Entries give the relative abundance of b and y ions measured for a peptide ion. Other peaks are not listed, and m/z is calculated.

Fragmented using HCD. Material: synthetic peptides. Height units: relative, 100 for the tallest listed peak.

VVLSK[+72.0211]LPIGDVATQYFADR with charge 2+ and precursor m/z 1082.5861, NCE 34
• 175.119=36 "y1"
• 199.144=14 "b2"
• 290.146=3 "y2"
• 312.228=6 "b3"
• 361.183=4 "y3"
• 508.251=6 "y4"
• 599.376=7 "b5"
• 671.315=3 "y5"
• 900.421=5 "y7"
• 971.458=7 "y8"
• 1070.526=19 "y9"
• 1242.575=15 "y11"
• 1355.659=4 "y12"
• 1452.712=100 "y13"
• 1565.796=13 "y14"
• 1852.944=3 "y16"

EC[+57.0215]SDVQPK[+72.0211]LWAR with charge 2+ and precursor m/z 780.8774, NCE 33
• 175.119=7 "y1"
• 246.156=6 "y2"
• 421.748=5 "y6 2+"
• 432.235=11 "y3"
• 545.319=8 "y4"
• 745.436=4 "y5"
• 842.488=100 "y6"
• 970.547=40 "y7"
• 1069.615=16 "y8"
• 1184.642=10 "y9"
• 1271.674=25 "y10"
• 1315.599=1 "b10"

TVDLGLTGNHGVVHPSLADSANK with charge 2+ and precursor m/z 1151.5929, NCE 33
• 316.150=92 "b3"
• 419.225=78 "y4"
• 605.289=34 "y6"
• 902.458=100 "y9"
• 1294.675=35 "y13"
• 1703.846=54 "y17"

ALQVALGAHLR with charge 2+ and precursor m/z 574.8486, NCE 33
• 175.119=68 "y1"
• 185.128=26 "b2"
• 288.203=21 "y2"
• 313.187=42 "b3"
• 412.255=11 "b4"
• 425.262=5 "y3"
• 483.293=9 "b5"
• 496.299=8 "y4"
• 553.320=48 "y5"
• 666.405=54 "y6"
• 737.442=100 "y7"
• 836.510=68 "y8"
• 964.569=25 "y9"

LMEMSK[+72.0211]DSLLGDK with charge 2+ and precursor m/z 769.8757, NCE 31
• 147.113=27 "y1"
• 245.132=95 "b2"
• 262.140=15 "y2"
• 319.161=74 "y3"
• 374.174=79 "b3"
• 396.685=1 "b6 2+"
• 432.245=44 "y4"
• 454.199=2 "b7 2+"
• 474.256=8 "y8 2+"
• 517.772=17 "y9 2+"
• 545.329=13 "y5"
• 583.292=9 "y10 2+"
• 592.247=1 "b5"
• 632.361=44 "y6"
• 639.309=1 "b11 2+"
• 647.813=2 "y11 2+"
• 713.334=4 "y12 2+"
• 747.388=63 "y7"
• 792.363=2 "b6"
• 907.390=2 "b7"
• 947.504=37 "y8"
• 994.422=2 "b8"
• 1034.536=100 "y9"
• 1165.577=58 "y10"
• 1220.590=1 "b10"
• 1277.612=8 "b11"
• 1294.620=84 "y11"
• 1425.660=11 "y12"

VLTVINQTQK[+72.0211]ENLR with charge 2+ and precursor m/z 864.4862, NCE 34
• 175.119=100 "y1"
• 213.160=32 "b2"
• 288.203=12 "y2"
• 314.207=48 "b3"
• 402.246=9 "y3"
• 413.276=18 "b4"
• 531.289=9 "y4"
• 731.405=9 "y5"
• 960.511=34 "y7"
• 1088.569=21 "y8"
• 1202.612=65 "y9"
• 1315.696=41 "y10"
• 1414.765=8 "y11"
• 1515.812=10 "y12"

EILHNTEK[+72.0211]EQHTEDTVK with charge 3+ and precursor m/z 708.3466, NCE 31
• 147.113=15 "y1"
• 243.134=5 "b2"
• 246.181=1 "y2"
• 247.142=1 "b4 2+"
• 304.164=1 "b5 2+"
• 347.229=6 "y3"
• 356.218=1 "b3"
• 415.206=2 "y7 2+"
• 462.256=1 "y4"
• 479.235=1 "y8 2+"
• 493.277=2 "b4"
• 519.267=1 "b8 2+"
• 591.298=1 "y5"
• 607.320=2 "b5"
• 643.815=1 "y10 2+"
• 692.346=9 "y6"
• 708.336=100 "y11 2+"
• 716.347=1 "b11 2+"
• 758.860=2 "y12 2+"
• 766.871=1 "b12 2+"
• 815.881=3 "y13 2+"
• 829.405=3 "y7"
• 831.392=1 "b13 2+"
• 837.410=1 "b7"
• 884.411=3 "y14 2+"
• 888.905=4 "b14 2+"
• 939.429=2 "b15 2+"
• 940.953=2 "y15 2+"
• 957.464=1 "y8"
• 988.963=1 "b16 2+"
• 1037.526=1 "b8"
• 1086.506=1 "y9"
• 1166.569=1 "b9"
• 1286.622=1 "y10"
• 1294.627=1 "b10"
• 1431.686=1 "b11"
• 1516.713=1 "y12"

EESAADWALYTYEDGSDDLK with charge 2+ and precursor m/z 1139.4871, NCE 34
• 147.113=26 "y1"
• 259.092=25 "b2"
• 260.197=31 "y2"
• 346.124=16 "b3"
• 375.224=22 "y3"
• 417.162=12 "b4"
• 488.199=8 "b5"
• 490.251=16 "y4"
• 577.283=10 "y5"
• 603.226=19 "b6"
• 634.304=100 "y6"
• 749.331=54 "y7"
• 789.305=11 "b7"
• 860.342=25 "b8"
• 878.374=36 "y8"
• 973.426=15 "b9"
• 1041.437=42 "y9"
• 1142.485=75 "y10"
• 1305.548=96 "y11"
• 1418.632=64 "y12"
• 1489.669=43 "y13"
• 1675.749=12 "y14"
• 1790.776=8 "y15"
• 1861.813=5 "y16"

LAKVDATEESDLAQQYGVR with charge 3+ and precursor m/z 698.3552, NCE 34
• 175.119=31 "y1"
• 185.128=11 "b2"
• 274.187=4 "y2"
• 313.223=4 "b3"
• 331.209=29 "y3"
• 375.698=1 "y6 2+"
• 411.217=2 "y7 2+"
• 412.292=10 "b4"
• 414.727=3 "b8 2+"
• 479.248=7 "b9 2+"
• 494.272=44 "y4"
• 527.319=10 "b5"
• 580.278=6 "b11 2+"
• 598.356=10 "b6"
• 622.331=46 "y5"
• 636.820=1 "b12 2+"
• 699.404=11 "b7"
• 748.355=18 "y13 2+"
• 750.389=79 "y6"
• 821.426=100 "y7"
• 828.446=16 "b8"
• 934.510=25 "y8"
• 957.489=8 "b9"
• 1044.521=3 "b10"
• 1049.537=20 "y9"
• 1136.569=16 "y10"
• 1159.548=46 "b11"
• 1265.612=5 "y11"
• 1272.632=3 "b12"
• 1343.669=3 "b13"

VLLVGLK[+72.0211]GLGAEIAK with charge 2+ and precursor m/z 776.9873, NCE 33
• 147.113=9 "y1"
• 213.160=100 "b2"
• 218.150=12 "y2"
• 326.244=54 "b3"
• 331.234=9 "y3"
• 425.312=4 "b4"
• 460.277=9 "y4"
• 479.782=7 "y9 2+"
• 482.334=8 "b5"
• 531.314=6 "y5"
• 536.324=2 "y10 2+"
• 564.835=1 "y11 2+"
• 588.335=25 "y6"
• 595.418=3 "b6"
• 614.369=3 "y12 2+"
• 701.419=9 "y7"
• 758.441=67 "y8"
• 795.534=2 "b7"
• 958.557=42 "y9"
• 1071.641=13 "y10"
• 1128.662=91 "y11"
• 1227.731=34 "y12"
• 1340.815=12 "y13"

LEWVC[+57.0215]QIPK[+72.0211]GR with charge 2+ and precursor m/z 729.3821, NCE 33
• 175.119=100 "y1"
• 232.140=19 "y2"
• 243.134=14 "b2"
• 429.213=12 "b3"
• 529.309=55 "y4"
• 642.393=13 "y5"
• 770.452=15 "y6"
• 1026.508=22 "b8"
• 1283.645=23 "b10"